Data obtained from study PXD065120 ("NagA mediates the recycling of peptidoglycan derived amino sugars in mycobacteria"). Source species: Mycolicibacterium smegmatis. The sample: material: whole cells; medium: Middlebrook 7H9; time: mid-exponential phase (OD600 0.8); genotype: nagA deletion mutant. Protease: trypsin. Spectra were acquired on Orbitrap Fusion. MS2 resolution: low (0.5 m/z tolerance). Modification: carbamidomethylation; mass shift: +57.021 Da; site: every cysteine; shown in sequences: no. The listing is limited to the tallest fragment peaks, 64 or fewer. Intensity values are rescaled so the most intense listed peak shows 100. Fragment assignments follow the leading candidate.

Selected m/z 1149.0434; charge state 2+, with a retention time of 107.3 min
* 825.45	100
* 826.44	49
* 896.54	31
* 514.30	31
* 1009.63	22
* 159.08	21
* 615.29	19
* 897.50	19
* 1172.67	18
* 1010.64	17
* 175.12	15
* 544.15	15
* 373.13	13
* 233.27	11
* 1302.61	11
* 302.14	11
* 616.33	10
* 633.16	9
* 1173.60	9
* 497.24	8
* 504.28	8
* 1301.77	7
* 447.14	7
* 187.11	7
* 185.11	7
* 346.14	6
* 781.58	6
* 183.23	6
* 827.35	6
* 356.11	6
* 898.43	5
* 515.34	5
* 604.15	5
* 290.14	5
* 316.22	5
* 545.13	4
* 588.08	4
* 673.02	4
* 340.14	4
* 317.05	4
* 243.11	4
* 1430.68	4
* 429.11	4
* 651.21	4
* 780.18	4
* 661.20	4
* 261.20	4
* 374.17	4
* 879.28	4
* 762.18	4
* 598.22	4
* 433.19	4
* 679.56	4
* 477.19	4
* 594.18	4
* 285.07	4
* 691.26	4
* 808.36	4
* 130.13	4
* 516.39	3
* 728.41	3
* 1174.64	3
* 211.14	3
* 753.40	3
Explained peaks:
- 159.08: Imm-W
- 175.12: y1
- 233.27: a2
- 243.11: b2-H2O
- 261.20: b2
- 429.11: b3-H2O
- 447.14: b3
- 497.24: y4-NH3
- 514.30: y4
- 515.34: y4 M+1
- 544.15: b4-H2O
- 598.22: y5-NH3
- 615.29: y5 or b5-H2O
- 633.16: b5
- 728.41: y6
- 780.18: b6
- 808.36: y7-NH3
- 825.45: y7
- 826.44: y7 M+1
- 896.54: y8
- 897.50: y8 M+1
- 1009.63: y9
- 1010.64: y9 M+1
- 1172.67: y10
- 1173.60: y10 M+1
- 1301.77: y11
- 1430.68: y12
Peptide candidates:
1. EMWDAFSEEYLAPITPLER, 99%
Mods: none
Chemical formula: C105H153N23O33S
Theoretical neutral mass: 2296.0722 Da
Mass error: +0.0 ppm
Matched intensity: 69%
From protein: 2-isopropylmalate synthase (leuA, I7GGA0)
Protein positions: 474-492
Protein's organism: Mycolicibacterium smegmatis